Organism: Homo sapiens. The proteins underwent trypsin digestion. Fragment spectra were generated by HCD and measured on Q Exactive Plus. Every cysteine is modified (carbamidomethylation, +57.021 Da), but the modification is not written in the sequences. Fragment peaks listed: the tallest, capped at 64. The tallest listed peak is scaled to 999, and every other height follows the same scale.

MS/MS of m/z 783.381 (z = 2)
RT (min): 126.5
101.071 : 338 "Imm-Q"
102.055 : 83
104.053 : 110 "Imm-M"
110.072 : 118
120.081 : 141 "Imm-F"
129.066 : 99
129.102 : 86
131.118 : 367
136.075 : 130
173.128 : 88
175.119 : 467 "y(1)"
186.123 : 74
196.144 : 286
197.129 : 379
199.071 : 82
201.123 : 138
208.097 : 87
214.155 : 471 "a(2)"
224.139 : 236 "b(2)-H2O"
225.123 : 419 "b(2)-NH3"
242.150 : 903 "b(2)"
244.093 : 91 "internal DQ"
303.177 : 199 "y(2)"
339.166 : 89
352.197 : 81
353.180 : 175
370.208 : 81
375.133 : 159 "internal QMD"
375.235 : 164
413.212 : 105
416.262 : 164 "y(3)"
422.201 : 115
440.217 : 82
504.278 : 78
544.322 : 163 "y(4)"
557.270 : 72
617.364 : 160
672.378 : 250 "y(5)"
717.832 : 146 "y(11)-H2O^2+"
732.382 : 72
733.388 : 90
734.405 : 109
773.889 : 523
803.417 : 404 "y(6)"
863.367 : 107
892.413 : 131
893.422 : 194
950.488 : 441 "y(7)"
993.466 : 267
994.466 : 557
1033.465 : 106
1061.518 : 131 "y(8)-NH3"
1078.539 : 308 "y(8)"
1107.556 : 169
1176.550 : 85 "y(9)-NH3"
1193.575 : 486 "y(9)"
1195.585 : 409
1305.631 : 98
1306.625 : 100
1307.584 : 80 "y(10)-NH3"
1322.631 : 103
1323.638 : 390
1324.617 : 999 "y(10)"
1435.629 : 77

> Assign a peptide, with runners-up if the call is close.
IQMDQFMQQLQR
Assignment confidence: secure, 99%
Looks chimeric with: QLQSLTCDLESLR/2 at m/z 781.90, with b(3) (370.21); y(3) (375.24); y(4) (504.28); y(5) (617.36); y(7) (892.41); y(8) (993.47)